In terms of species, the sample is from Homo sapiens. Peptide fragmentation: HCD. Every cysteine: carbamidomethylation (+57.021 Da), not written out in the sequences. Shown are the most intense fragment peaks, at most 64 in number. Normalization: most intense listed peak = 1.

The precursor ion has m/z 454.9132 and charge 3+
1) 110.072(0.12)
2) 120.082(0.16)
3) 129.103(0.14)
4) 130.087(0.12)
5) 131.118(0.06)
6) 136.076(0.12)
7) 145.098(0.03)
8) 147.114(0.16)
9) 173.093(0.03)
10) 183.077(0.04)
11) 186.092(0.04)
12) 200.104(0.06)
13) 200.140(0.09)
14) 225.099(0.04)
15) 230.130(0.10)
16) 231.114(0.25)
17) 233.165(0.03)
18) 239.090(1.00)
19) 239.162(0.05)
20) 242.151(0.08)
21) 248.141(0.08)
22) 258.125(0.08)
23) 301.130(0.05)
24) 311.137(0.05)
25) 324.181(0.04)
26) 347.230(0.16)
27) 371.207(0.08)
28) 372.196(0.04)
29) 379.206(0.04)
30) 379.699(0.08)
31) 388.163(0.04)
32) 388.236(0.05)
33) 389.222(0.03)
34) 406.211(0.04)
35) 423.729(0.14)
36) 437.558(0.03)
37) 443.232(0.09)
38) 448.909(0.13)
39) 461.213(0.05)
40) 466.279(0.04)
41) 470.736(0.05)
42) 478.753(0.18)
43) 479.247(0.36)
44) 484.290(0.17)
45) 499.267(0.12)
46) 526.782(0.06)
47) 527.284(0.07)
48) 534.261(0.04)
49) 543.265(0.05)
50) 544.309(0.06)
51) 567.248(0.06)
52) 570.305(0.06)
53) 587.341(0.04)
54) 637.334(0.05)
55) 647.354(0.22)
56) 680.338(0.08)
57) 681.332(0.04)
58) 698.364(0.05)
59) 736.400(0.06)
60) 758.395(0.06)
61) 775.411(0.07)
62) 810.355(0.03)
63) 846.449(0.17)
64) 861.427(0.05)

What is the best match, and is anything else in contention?
QFLQAQYHSLK (confidence 99%)

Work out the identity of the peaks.
147.11 [y_1 +K] | 347.23 [y_3 +SL] | 484.29 [y_4 +H] | 647.35 [y_5 +Y] | 324.18 [y_5 2+] | 775.41 [y_6 +Q] | 846.45 [y_7 +A] | 423.73 [y_7 2+] | 389.22 [b_3 +QFL] | 129.10 [y_1-H2O] | 130.09 [y_1-NH3] | 466.28 [y_4-H2O] | 379.21 [y_6-H2O 2+] | 379.70 [y_6-NH3 2+] | 478.75 [y_8-H2O 2+] | 479.25 [y_8-NH3 2+] | 258.13 [b_2-H2O] | 371.21 [b_3-H2O] | 372.20 [b_3-NH3] | 499.27 [b_4-H2O] | 570.31 [b_5-H2O] | 698.36 [b_6-H2O] | 861.43 [b_7-H2O] | 543.27 [b_9-H2O 2+] | 248.14 [a_2] | 448.91 [p-H2O 3+] | 200.10 [int. QA] | 225.10 [int. HS] | 242.15 [int. LQ] | 301.13 [int. YH] | 388.16 [int. YHS] | 110.07 [H immonium] | 120.08 [F immonium] | 136.08 [Y immonium]